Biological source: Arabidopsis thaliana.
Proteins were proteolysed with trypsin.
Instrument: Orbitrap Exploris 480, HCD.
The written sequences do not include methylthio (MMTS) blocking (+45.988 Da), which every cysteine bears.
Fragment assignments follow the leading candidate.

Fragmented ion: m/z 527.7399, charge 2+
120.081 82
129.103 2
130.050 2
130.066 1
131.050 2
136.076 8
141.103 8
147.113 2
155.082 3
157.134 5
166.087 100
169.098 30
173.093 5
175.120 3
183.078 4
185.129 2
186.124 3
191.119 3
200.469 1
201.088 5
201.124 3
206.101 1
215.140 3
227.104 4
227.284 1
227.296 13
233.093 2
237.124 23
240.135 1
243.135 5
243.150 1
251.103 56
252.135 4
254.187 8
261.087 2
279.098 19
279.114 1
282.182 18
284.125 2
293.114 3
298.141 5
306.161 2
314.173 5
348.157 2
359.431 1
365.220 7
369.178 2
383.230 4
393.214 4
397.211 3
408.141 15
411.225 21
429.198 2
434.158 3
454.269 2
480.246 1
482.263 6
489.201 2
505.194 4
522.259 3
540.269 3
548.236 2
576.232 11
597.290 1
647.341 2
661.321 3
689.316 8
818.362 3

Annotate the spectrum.
y1 = 166.09, y2 = 237.12, y6 = 647.34, b2 = 279.10, b3 = 408.14, b4 = 505.19, b5 = 576.23, b6 = 689.32, b7 = 818.36, y3-H2O = 348.16, b2-H2O = 261.09, a2 = 251.10, a5 = 548.24, a6 = 661.32, internal PA-CO = 141.10, internal AI-CO = 157.13, internal PA = 169.10, internal EA-CO = 173.09, internal EA-H2O = 183.08, internal AI = 185.13, internal EA = 201.09, internal IE-CO = 215.14, internal EP = 227.10, internal IE = 243.14, internal PAI = 282.18, internal YE = 293.11, internal EPA = 298.14, internal AIE = 314.17, internal EPAI = 411.23, internal PAIEA = 482.26, F immonium = 120.08, Y immonium = 136.08

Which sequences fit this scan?
DYEPAIEAF (firm)

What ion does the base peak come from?
m/z 166.087 is y1: the last residue (F), charge 1+.

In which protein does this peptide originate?
Hsp70-Hsp90 organizing protein 1 (HOP1, Q9LNB6), residues 338 to 346 (other genes whose proteins hold it: 1).

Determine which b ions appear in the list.
b2, b3, b4, b5, b6 and b7.